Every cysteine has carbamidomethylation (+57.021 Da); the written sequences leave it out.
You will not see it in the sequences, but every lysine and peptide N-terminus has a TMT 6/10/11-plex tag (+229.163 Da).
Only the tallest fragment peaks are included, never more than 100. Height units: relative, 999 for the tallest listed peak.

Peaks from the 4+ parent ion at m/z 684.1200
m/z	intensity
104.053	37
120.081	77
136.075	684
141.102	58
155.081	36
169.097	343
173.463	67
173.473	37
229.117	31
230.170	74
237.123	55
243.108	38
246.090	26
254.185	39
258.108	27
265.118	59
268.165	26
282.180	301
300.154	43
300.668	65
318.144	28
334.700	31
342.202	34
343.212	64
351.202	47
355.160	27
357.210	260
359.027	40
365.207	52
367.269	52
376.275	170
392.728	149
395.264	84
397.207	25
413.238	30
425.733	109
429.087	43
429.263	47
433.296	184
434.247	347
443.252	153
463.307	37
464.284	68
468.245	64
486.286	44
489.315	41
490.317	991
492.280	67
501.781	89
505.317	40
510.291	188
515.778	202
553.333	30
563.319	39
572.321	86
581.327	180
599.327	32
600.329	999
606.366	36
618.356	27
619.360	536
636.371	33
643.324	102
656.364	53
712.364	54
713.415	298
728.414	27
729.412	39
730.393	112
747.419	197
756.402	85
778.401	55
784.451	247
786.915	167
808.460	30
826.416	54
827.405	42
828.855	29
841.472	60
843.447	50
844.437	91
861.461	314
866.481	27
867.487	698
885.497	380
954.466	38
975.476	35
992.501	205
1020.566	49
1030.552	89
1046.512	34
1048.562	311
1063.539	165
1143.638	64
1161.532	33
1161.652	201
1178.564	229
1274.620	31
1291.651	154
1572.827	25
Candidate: AGAGNIATYLPAILDAMNQEGGK
Estimated confidence: high
PTMs: only the fixed ones | Elemental formula: C114[13C]8H199N29[15N]2O37S | Monoisotopic mass: 2732.4573 Da | Explained intensity: 74% | Cleavages seen: 18 of 22 | Protein match: Putative TATA binding protein interacting protein (CTHT_0027780, G0S784) | Organism: Chaetomium thermophilum | Neutral mass: 2732.451 Da | Residues whose order the peaks leave open: A1-A3, P11-I13
Fragment assignments:
104.053,imm M
136.075,imm Y
141.102,int PA-CO
169.097,int PA
229.117,int LD
230.170,tag ion
237.123,int TY-CO
243.108,int NQ
246.090,int MN
258.108,int QE
265.118,int TY
282.180,int LPA
300.154,int LDA
342.202,int ILD
365.207,y5-H2O^2
376.275,y1
395.264,int LPAI
413.238,int AILD
429.263,b3
433.296,y2
486.286,b4
490.317,y3
510.291,int PAILD
581.327,int PAILDA
600.329,b5
619.360,y4
713.415,b6
729.412,y5-H2O
730.393,y5-NH3
747.419,y5
778.401,y13-NH3^2
784.451,b7
786.915,y13^2
844.437,y6-NH3
861.461,y6
867.487,b8-H2O
885.497,b8
975.476,y7-NH3
992.501,y7
1020.566,a9
1030.552,b9-H2O
1046.512,y8-NH3
1048.562,b9
1063.539,y8
1143.638,b10-H2O
1161.532,y9-NH3
1161.652,b10
1178.564,y9
1274.620,y10-NH3
1291.651,y10
1572.827,y13

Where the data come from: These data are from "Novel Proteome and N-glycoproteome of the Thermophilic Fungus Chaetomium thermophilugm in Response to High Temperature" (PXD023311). Sample source (organism): Thermochaetoides thermophila. The digestion used trypsin. Setup: Q Exactive Plus, HCD.